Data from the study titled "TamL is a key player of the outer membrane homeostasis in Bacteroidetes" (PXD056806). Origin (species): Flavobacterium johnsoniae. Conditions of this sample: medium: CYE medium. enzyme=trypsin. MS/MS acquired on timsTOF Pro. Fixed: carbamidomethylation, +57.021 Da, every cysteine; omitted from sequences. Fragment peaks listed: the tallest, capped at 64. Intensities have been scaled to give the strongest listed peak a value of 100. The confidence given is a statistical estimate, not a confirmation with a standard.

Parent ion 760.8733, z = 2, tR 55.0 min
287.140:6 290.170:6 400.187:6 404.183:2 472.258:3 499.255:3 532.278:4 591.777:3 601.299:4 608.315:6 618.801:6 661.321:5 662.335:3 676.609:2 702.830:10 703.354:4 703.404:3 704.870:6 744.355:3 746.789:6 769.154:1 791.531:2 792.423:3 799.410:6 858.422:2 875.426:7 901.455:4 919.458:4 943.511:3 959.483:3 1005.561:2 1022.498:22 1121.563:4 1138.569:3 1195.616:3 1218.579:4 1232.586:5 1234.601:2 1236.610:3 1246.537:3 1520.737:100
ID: DGINVFDVQ[Deamidated]KDNR
Probability correct: 98%
Other possibilities: none
Elemental formula: C64H101N19O24
Error: +3.5 ppm
Matched intensity: 60%
Bond coverage: 8 of 12
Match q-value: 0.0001
Protein match: Porin (SAMN05444388_101124, A0A1M5FVJ1)
Observed mass: 1519.732 Da
Order taken from the database: G2-N4, D7-V8, N12-R13
Matched peaks:
287.140 6 unassigned
290.170 6 unassigned
400.187 6 b4
404.183 2 y3
472.258 3 unassigned
499.255 3 b5
532.278 4 y4
591.777 3 unassigned
601.299 4 unassigned
608.315 6 unassigned
618.801 6 unassigned
661.321 5 y5
662.335 3 unassigned
676.609 2 unassigned
702.830 10 unassigned
703.354 4 y12++
703.404 3 unassigned
704.870 6 unassigned
744.355 3 unassigned
746.789 6 unassigned
769.154 1 unassigned
791.531 2 unassigned
792.423 3 unassigned
799.410 6 unassigned
858.422 2 unassigned
875.426 7 y7
901.455 4 unassigned
919.458 4 unassigned
943.511 3 unassigned
959.483 3 unassigned
1005.561 2 unassigned
1022.498 22 y8
1121.563 4 y9
1138.569 3 unassigned
1195.616 3 unassigned
1218.579 4 y10-NH3
1232.586 5 b11
1234.601 2 unassigned
1236.610 3 unassigned
1246.537 3 unassigned
1520.737 100 p